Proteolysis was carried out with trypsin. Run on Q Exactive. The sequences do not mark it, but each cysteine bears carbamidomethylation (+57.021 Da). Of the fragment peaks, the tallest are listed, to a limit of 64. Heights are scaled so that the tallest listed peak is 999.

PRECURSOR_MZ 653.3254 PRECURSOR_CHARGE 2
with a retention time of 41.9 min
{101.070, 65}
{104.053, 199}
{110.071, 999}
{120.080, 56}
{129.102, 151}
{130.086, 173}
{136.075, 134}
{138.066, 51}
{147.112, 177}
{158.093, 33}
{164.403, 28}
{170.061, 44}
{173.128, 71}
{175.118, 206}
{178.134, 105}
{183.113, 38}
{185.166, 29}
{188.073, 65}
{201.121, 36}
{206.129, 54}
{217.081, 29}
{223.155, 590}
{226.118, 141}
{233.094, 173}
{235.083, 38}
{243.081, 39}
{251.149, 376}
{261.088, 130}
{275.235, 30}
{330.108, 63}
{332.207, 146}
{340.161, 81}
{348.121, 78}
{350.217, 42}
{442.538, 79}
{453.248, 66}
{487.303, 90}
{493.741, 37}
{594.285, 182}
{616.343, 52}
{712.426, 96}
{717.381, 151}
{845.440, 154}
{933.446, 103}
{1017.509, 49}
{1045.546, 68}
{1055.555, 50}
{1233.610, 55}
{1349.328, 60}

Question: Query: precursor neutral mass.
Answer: 1304.636 Da. Working: subtract the proton mass 1.00728 from the m/z, then multiply by 2.

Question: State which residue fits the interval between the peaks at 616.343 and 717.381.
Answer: The gap amounts to 101.038; the matching residue is threonine (T) at residue mass 101.048.

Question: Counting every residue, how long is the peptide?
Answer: A total of 11 residues.

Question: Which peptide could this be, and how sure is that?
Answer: MESLQTEALQR, probability 0.99

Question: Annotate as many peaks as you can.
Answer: [(175.12, "y1+"), (104.05, "immonium M"), (233.09, "a2+"), (845.44, "y7+"), (717.38, "y6+"), (261.09, "b2+"), (487.30, "y4+"), (348.12, "b3+"), (1045.55, "y9+"), (101.07, "immonium Q"), (330.11, "b3-H2O+"), (616.34, "y5+"), (243.08, "b2-H2O+"), (158.09, "y1-NH3+")]

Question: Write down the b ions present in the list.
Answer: b2 and b3.

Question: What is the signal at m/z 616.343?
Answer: That peak, m/z 616.343, is y5+: the last 5 residues (EALQR), charge 1+.

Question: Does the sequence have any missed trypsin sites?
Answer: Zero missed sites.